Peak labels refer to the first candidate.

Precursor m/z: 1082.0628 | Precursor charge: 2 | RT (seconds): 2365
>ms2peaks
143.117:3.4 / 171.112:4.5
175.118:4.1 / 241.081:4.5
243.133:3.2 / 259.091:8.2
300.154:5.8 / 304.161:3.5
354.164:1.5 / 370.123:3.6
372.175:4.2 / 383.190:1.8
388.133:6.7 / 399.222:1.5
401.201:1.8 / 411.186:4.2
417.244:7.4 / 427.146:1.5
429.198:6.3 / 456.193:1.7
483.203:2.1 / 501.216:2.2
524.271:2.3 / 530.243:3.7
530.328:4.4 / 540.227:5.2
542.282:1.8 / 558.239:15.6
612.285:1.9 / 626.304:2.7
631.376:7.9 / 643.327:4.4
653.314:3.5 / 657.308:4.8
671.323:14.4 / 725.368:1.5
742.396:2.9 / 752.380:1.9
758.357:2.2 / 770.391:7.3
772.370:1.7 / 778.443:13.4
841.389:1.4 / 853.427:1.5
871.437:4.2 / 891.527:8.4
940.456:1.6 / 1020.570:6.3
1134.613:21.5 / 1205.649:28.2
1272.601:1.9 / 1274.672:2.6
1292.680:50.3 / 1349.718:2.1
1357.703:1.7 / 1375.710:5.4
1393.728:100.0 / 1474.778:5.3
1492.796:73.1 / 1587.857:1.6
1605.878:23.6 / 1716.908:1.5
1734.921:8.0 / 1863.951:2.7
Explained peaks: 175.118 = y1 | 304.161 = y2 | 417.244 = y3 | 530.328 = y4 | 631.376 = y5 | 778.443 = y6 | 891.527 = y7 | 1020.570 = y8 | 1134.613 = y9 | 1205.649 = y10 | 1292.680 = y11 | 1393.728 = y12 | 1492.796 = y13 | 1605.878 = y14 | 1734.921 = y15 | 1863.951 = y16 | 171.112 = b2 | 300.154 = b3 | 429.198 = b4 | 558.239 = b5 | 671.323 = b6 | 770.391 = b7 | 871.437 = b8 | 1272.601 = b12 | 1274.672 = y11-H2O | 1375.710 = y12-H2O | 1474.778 = y13-H2O | 1587.857 = y14-H2O | 1716.908 = y15-H2O | 411.186 = b4-H2O | 540.227 = b5-H2O | 653.314 = b6-H2O | 752.380 = b7-H2O | 853.427 = b8-H2O | 940.456 = b9-H2O | 143.117 = a2 | 401.201 = a4 | 530.243 = a5 | 643.327 = a6 | 742.396 = a7 | 241.081 = internal EE-H2O | 243.133 = internal LE | 259.091 = internal EE | 354.164 = internal LEE-H2O | 370.123 = internal EEE-H2O | 372.175 = internal LEE | 388.133 = internal EEE | 501.216 = internal LEEE
Possible peptides:
  GLEEEIVTSANEIFTLLER: 99%
Precursor error: +0.2 ppm
Measured neutral mass: 2162.111 Da
Stretches of unproven order: G1-L2

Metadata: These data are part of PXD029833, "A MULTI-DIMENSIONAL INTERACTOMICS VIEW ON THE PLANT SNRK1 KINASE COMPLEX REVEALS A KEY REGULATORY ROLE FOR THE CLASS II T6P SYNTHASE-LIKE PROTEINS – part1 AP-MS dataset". Sample: Arabidopsis thaliana. Enzymatic digestion was performed using trypsin.